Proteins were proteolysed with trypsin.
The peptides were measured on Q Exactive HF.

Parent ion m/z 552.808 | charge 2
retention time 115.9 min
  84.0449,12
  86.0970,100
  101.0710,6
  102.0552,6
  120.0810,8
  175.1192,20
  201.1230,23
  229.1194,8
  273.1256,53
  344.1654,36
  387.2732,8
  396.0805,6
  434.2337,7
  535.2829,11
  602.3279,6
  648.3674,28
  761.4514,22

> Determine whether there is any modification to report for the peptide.
Yes, the peptide is modified: acetylation on the N-terminus.

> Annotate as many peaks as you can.
mz,ion
86.0970,immonium L/I
175.1192,y1
344.1654,b3
434.2337,y4
535.2829,y5
648.3674,y6
761.4514,y7

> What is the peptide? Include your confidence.
* (+42.01)-MLGILTTTGR, firm, 99%

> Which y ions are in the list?
y1, y4, y5, y6 and y7.

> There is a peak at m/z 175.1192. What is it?
The ion y1 gives the peak at m/z 175.1192; it corresponds to the last residue (R), charge 1+.